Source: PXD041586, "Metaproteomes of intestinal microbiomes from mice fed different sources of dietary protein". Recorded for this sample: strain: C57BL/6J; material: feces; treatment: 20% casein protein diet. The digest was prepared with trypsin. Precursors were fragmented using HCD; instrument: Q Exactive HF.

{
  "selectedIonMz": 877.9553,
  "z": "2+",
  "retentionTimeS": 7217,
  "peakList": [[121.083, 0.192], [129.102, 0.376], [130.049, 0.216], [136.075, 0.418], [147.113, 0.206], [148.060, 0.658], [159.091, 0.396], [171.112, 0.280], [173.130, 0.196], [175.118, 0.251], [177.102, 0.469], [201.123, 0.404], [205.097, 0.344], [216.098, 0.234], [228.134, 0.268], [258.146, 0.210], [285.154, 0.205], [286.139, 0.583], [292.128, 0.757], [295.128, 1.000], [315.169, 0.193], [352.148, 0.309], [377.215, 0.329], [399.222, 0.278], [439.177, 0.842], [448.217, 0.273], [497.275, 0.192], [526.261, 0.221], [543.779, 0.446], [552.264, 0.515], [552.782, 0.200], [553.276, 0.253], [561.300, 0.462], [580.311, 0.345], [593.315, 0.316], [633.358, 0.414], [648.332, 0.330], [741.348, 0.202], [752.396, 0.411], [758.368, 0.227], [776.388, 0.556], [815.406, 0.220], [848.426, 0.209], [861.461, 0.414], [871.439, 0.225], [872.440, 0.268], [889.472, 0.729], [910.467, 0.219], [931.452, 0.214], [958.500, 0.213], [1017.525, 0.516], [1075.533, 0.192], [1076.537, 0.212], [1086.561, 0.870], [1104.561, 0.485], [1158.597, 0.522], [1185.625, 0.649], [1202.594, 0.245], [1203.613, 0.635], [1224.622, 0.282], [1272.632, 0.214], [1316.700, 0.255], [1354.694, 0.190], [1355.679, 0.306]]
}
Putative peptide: YGVQLSQIQSVISGFE
ID confidence: 99%
Monoisotopic mass: 1753.8887 Da | Precursor error: +4.2 ppm | Explained intensity: 52% | Peptide ends: one end was not made by the enzyme
Ions assigned:
m/z 148.060: y1
m/z 295.128: y2
m/z 352.148: y3
m/z 439.177: y4
m/z 552.264: y5
m/z 448.217: b4
m/z 561.300: b5
m/z 648.332: b6
m/z 776.388: b7
m/z 889.472: b8
m/z 1017.525: b9
m/z 1104.561: b10
m/z 130.049: y1-18
m/z 872.440: b8-17
m/z 1086.561: b10-18
m/z 1185.625: b11-18
m/z 177.102: internal GF-28
m/z 201.123: internal LS
m/z 205.097: internal GF
m/z 216.098: internal SQ
m/z 228.134: internal VQ
m/z 258.146: internal ISG
m/z 285.154: internal GVQ
m/z 292.128: internal SGF
m/z 136.075: imm(Y)